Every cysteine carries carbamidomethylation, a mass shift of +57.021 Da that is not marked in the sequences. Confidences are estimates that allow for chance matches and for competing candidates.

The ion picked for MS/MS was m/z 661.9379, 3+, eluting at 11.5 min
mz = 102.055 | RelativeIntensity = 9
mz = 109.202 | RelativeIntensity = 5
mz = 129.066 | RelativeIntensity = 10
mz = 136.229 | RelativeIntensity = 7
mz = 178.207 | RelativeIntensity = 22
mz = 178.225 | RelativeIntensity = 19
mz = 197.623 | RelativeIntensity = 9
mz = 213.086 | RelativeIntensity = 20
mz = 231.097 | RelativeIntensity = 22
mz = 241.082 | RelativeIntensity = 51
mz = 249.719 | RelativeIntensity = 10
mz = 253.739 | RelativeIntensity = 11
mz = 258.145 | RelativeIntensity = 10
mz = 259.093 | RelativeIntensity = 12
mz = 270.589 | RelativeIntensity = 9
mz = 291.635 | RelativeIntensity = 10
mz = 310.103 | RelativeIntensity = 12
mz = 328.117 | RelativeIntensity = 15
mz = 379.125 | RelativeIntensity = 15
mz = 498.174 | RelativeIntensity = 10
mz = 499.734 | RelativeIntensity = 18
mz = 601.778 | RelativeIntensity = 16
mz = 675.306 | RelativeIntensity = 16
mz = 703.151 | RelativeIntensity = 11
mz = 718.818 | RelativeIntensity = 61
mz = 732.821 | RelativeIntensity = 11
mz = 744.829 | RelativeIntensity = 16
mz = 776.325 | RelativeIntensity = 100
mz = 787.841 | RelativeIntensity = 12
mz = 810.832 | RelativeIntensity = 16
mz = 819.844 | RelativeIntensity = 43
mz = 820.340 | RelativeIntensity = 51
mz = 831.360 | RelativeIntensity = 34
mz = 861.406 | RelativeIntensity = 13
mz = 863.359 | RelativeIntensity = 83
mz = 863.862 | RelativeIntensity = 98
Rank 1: EQMGEAMSDGWEIEEDK (confidence 0.60); alternatively another sequence or form (confidence 0.40)
Observed mass: 1982.792 Da
Fragment assignments:
y15++: 863.862
b2-NH3+: 241.082
a1+: 102.055

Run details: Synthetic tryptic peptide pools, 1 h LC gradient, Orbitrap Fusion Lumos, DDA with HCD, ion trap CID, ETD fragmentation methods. Note that fragmentation was by HCD. Origin: chemical peptide synthesis.